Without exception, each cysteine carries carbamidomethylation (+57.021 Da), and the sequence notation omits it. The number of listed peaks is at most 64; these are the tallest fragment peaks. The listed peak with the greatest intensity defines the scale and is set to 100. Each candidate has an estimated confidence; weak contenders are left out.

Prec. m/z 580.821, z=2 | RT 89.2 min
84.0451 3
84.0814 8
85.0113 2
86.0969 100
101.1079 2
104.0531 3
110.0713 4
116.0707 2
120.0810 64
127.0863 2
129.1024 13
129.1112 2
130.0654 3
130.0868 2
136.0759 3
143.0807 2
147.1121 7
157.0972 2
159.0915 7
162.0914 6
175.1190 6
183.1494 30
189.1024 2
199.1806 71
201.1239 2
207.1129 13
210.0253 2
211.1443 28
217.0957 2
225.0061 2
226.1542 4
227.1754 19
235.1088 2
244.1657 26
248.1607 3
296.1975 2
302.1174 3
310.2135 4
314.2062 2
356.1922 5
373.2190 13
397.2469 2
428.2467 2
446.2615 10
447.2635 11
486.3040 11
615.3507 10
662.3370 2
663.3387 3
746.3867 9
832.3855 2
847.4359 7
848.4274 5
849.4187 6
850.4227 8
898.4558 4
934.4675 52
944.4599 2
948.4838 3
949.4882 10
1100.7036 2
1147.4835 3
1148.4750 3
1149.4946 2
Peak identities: 84.05 imm. E-H2O | 86.10 imm. L/I | 104.05 imm. M | 175.12 y1 | 183.15 int(IP-CO) | 199.18 a2 | 201.12 int(IS) | 211.14 int(IP) | 227.18 b2 | 296.20 b3-H2O | 314.21 b3 | 356.19 y3-NH3 | 373.22 y3 | 397.25 b4-H2O | 486.30 y4 | 615.35 y5 | 746.39 y6 | 847.44 y7 | 934.47 y8
Likeliest peptide: LISTMEIPTR [99%]
Formula: C50H89N13O16S
Monoisotopic mass: 1159.6271 Da
Explained intensity: 58%
Bond coverage: 7 of 9
Protein match: Dihydrolipoamide acetyltransferaselike protein (LtaPh_2105601, A0A640KEZ3)
Residues: 381-390
Species: Leishmania tarentolae

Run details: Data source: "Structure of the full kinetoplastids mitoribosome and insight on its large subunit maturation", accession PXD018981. Species in the dataset: Leishmania tarentolae and Trypanosoma cruzi cruzi. Digestion protease: trypsin. Data acquired on Q Exactive.